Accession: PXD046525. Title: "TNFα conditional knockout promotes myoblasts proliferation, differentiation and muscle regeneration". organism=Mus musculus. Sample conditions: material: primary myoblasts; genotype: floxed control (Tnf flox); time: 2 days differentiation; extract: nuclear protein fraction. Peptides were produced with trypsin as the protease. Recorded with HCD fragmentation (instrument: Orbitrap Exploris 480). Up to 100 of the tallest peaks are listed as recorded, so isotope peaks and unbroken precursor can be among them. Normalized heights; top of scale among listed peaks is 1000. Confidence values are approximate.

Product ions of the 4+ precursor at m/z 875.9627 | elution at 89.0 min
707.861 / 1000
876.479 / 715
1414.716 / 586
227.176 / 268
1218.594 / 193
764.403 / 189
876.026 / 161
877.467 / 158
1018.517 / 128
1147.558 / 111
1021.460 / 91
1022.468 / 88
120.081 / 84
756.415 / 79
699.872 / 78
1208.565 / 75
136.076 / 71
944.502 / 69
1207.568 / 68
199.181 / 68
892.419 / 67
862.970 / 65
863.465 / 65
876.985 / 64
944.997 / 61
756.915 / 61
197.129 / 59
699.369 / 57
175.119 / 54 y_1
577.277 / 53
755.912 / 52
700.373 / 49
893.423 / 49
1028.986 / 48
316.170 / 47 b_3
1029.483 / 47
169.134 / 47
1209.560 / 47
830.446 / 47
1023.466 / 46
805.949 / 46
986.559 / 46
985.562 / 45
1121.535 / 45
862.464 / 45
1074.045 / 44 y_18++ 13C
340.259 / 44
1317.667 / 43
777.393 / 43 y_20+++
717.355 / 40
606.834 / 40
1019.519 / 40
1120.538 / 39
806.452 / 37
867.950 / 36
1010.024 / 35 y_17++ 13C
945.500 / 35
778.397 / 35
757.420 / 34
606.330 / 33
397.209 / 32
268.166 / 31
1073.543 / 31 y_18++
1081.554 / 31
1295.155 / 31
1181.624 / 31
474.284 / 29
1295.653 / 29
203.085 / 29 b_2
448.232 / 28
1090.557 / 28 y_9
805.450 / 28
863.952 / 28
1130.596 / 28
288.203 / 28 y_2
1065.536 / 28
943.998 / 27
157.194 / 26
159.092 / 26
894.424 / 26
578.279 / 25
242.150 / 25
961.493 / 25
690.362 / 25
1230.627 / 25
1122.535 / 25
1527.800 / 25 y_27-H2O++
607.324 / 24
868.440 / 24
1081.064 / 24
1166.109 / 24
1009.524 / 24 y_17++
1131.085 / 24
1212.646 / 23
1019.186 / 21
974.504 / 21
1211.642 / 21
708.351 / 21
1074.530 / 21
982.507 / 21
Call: MALIQLGSVEEAIQALIELHNHDLGENHHLR
Confidence: 0.90
Calculated mass: 3499.7994 Da
Precursor mass error: +6.4 ppm
Bonds covered: 8 of 30
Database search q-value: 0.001
Protein match: Polypyrimidine tract-binding protein 3 (Ptbp3, Q8BHD7)
Another precursor seems to contribute: AVVHTHLLNPEWLVNYFGSLSVEDSLEC[Carbamidomethyl]LR/4 at m/z 875.20, with 448.232 (y_3), 577.277 (y_4), 690.362 (y_5), 892.419 (y_7), 985.562 (b_9), 1021.460 (y_8), 1207.568 (y_10)